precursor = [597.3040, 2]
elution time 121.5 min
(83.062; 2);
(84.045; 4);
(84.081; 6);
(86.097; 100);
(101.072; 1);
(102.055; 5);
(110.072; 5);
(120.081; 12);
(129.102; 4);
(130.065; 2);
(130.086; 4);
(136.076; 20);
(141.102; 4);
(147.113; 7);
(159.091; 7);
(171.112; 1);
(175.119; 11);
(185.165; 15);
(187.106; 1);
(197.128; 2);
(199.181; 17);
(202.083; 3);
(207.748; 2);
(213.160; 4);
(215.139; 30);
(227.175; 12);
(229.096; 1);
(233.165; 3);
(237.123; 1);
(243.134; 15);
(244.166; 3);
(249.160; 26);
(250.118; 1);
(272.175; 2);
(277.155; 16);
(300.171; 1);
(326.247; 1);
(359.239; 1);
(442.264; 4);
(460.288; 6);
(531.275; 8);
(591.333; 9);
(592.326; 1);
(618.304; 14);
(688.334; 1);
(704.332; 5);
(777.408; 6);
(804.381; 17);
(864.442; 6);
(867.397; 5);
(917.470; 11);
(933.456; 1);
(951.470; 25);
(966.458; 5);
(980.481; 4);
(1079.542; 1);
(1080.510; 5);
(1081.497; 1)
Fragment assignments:
* 175.119 = y1
* 359.239 = y3
* 460.288 = y4
* 591.333 = y5
* 777.408 = y6
* 864.442 = y7
* 951.470 = y8
* 1080.510 = y9
* 243.134 = b2
* 933.456 = y8-H2O
* 215.139 = a2
* 84.045 = imm. E-H2O
* 86.097 = imm. L/I
* 102.055 = imm. E
* 159.091 = imm. W
Rank 1: LESSWMTALR (very high)
Chemical formula: C52H84N14O16S
Theoretical neutral mass: 1192.5910 Da
Mass error: +2.0 ppm

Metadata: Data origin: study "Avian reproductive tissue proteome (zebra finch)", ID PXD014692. The analysed material came from Taeniopygia guttata. Recorded for this sample: run type: fraction series; extract: RIPA buffer protein extract, SDS-PAGE in-gel tryptic digest. Proteolysis: trypsin. Spectra were recorded on Q Exactive using HCD fragmentation.